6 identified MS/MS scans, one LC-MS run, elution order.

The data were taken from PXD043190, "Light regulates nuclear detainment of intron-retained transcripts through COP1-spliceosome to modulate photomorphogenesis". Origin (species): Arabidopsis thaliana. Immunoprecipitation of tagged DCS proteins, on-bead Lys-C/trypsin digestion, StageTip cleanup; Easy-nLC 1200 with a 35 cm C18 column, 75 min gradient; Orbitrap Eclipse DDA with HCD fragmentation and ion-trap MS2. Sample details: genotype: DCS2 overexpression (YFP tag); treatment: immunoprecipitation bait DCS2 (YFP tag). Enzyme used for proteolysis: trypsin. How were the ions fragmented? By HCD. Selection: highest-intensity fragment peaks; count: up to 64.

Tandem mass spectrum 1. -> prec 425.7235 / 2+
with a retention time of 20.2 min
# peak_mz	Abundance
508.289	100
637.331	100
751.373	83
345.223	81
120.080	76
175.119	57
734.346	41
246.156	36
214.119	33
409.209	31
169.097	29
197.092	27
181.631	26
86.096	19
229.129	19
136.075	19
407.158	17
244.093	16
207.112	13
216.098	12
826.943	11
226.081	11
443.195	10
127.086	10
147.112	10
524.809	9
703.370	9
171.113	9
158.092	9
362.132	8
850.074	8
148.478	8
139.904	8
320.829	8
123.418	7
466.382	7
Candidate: VNEYVAR
Estimated confidence: 99%
Other contenders: none close
Molecular formula: C37H59N11O12
Calculated mass: 849.4345 Da
Annotation:
136.075,Y immonium
158.092,y1-17
171.113,VA internal
175.119,y1
197.092,b2-17
214.119,b2
216.098,NE-28 internal
226.081,NE-18 internal
229.129,y2-17
244.093,NE internal
246.156,y2
345.223,y3
407.158,NEY internal
508.289,y4
637.331,y5
734.346,y6-17
751.373,y6

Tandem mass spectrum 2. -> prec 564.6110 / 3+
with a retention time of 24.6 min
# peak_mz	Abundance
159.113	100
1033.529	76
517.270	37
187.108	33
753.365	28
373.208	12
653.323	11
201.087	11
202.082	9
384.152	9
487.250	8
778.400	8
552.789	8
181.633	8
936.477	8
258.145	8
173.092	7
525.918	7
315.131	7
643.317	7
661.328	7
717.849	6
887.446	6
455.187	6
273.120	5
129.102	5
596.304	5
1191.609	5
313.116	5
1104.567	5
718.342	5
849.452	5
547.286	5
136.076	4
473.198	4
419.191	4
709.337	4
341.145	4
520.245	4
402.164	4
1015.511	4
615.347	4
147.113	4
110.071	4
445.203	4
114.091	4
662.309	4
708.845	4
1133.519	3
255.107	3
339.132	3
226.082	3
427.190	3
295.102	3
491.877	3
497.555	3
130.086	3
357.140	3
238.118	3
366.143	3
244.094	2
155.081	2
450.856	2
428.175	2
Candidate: SVAENSAPSAYKNPEK
Estimated confidence: 99%
Other contenders: none close
Molecular formula: C72H114N20O27
Calculated mass: 1690.8162 Da
Annotation:
129.102,y1-18
130.086,y1-17
136.076,Y immonium
147.113,y1
159.113,a2
173.092,AE-28 internal
187.108,b2
201.087,AE internal
202.082,NS internal
226.082,EN-18 internal
244.094,EN internal
255.107,NSA-18 internal
258.145,b3
273.120,NSA internal
315.131,AEN internal
341.145,NPE internal
373.208,y3
402.164,AENS internal
419.191,PSAY internal
487.250,y4
517.270,y9^2
547.286,PSAYK internal
552.789,y10^2
596.304,y11^2
615.347,y5
653.323,y12^2
661.328,PSAYKN internal
708.845,b14^2
709.337,y13-17^2
717.849,y13^2
753.365,y14^2
778.400,y6
849.452,y7
936.477,y8
1015.511,y9-18
1033.529,y9
1104.567,y10
1191.609,y11

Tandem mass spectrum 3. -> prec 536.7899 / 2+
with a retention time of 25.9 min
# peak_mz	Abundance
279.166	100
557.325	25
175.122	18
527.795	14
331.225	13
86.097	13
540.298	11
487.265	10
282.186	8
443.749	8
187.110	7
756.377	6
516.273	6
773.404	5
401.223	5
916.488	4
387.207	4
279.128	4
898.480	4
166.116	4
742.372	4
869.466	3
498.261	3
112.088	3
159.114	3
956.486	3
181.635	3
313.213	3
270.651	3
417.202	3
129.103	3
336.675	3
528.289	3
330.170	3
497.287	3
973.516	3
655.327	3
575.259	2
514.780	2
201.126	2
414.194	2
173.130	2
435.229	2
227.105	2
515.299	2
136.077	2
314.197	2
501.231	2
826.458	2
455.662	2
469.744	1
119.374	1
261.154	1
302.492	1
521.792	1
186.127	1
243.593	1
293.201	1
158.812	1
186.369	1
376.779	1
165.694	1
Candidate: VSLTDPERR
Estimated confidence: 99%
Other contenders: none close
Molecular formula: C44H77N15O16
Calculated mass: 1071.5673 Da
Annotation:
86.097,L/I immonium
112.088,R-17 immonium
159.114,a2
173.130,SL-28 internal
175.122,y1
187.110,b2
201.126,SL internal
227.105,PE internal
270.651,y4-17^2
279.166,y4^2
282.186,b3-18
313.213,y2-18
314.197,y2-17
330.170,LTD internal
331.225,y2
336.675,y5^2
387.207,y6^2
417.202,SLTD internal
435.229,y7-17^2
443.749,y7^2
487.265,y8^2
498.261,b5-18
516.273,b5
527.795,parent-18^2
528.289,parent-17^2
540.298,y4-17
557.325,y4
655.327,y5-17
742.372,b7
756.377,y6-17
773.404,y6
869.466,y7-17
898.480,b8
956.486,y8-17
973.516,y8

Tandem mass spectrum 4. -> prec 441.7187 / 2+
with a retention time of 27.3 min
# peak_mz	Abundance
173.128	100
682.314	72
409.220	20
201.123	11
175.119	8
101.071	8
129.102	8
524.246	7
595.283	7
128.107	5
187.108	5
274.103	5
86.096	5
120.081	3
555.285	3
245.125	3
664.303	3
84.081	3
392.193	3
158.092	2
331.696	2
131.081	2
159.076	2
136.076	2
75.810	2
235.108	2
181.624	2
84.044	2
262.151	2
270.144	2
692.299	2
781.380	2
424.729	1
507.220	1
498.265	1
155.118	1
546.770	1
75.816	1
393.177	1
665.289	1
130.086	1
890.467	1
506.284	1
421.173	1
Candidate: TVSADFSR
Estimated confidence: 99%
Other contenders: none close
Molecular formula: C37H59N11O14
Calculated mass: 881.4243 Da
Annotation:
120.081,F immonium
131.081,SA-28 internal
158.092,y1-17
159.076,SA internal
173.128,a2
175.119,y1
187.108,VS internal
201.123,b2
235.108,FS internal
245.125,y2-17
262.151,y2
270.144,b3-18
274.103,SAD internal
392.193,y3-17
409.220,y3
421.173,SADF internal
507.220,y4-17
524.246,y4
595.283,y5
664.303,y6-18
665.289,y6-17
682.314,y6
781.380,y7

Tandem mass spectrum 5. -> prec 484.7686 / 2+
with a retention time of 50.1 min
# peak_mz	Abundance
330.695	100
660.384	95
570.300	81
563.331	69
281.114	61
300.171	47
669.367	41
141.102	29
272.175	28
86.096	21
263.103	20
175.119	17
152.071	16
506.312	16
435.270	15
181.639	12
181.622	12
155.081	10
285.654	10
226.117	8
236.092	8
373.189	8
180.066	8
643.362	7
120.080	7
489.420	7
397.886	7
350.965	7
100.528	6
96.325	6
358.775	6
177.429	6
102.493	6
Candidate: IWVPSNPR
Estimated confidence: 95%
Other contenders: none close
Molecular formula: C45H69N13O11
Calculated mass: 967.5240 Da
Annotation:
86.096,L/I immonium
175.119,y1
272.175,y2
285.654,y5^2
300.171,b2
570.300,y5
669.367,y6

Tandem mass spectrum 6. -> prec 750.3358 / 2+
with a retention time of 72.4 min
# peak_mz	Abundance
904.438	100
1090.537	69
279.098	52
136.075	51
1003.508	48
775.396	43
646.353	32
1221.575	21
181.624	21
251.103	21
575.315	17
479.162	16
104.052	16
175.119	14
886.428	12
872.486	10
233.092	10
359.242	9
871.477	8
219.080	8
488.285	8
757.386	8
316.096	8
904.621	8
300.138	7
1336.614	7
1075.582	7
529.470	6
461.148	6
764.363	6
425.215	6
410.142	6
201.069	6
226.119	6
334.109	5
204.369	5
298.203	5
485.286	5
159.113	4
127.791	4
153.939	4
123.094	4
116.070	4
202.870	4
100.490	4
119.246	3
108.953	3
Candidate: YDMSVEEASELAR
Estimated confidence: 99%
Other contenders: none close
Molecular formula: C62H98N16O25S
Calculated mass: 1498.6610 Da
Annotation:
104.052,M immonium
136.075,Y immonium
175.119,y1
201.069,MS-18 internal
219.080,MS internal
251.103,a2
279.098,b2
316.096,DMS-18 internal
334.109,DMS internal
359.242,y3
410.142,b3
479.162,b4-18
488.285,y4
575.315,y5
646.353,y6
757.386,y7-18
775.396,y7
886.428,y8-18
904.438,y8
1003.508,y9
1090.537,y10
1221.575,y11
1336.614,y12